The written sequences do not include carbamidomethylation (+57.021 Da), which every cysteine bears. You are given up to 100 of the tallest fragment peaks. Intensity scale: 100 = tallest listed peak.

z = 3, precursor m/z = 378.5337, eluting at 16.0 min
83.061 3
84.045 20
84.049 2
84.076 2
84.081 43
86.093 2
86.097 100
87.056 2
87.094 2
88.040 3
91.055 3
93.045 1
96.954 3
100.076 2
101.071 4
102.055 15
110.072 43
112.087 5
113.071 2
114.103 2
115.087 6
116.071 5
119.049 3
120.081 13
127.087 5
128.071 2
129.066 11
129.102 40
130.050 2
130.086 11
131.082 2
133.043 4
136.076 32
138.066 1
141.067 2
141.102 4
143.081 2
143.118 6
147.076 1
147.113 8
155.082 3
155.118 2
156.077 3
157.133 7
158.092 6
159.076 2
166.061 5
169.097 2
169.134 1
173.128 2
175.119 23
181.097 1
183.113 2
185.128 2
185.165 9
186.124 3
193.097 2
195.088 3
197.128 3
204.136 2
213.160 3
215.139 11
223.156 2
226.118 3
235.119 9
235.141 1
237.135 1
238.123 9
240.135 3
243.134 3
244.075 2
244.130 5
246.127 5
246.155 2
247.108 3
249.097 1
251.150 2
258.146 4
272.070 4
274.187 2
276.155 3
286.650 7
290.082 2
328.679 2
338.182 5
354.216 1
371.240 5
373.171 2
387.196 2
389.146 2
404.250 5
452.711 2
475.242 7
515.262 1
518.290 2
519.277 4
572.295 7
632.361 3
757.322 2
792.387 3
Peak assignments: 147.113 y1+ +K, 276.155 y2+ +E, 404.250 y3+ +K, 519.277 y4+ +D, 632.361 y5+ +L, 792.387 y6+ +C, 213.160 b2+ +VL, 129.102 y1-H2O+, 130.086 y1-NH3+, 258.146 y2-H2O+, 452.711 y7-NH3++, 185.165 a2+, 373.171 int. DKE, 389.146 int. CLD, 84.045 imm E-H2O, 84.081 imm K-NH3, 86.097 imm L/I, 88.040 imm D, 102.055 imm E, 133.043 imm C(cam)
Suggested sequence: VLECLDKEK
Reliability: 0.99
Modifications: only the fixed ones
Calculated mass: 1132.5798 Da
Precursor error: -0.5 ppm
Cleavages seen: 7 of 8
Precursor neutral mass: 1132.579 Da

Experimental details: The digesting enzyme was trypsin. Fragmentation method: HCD.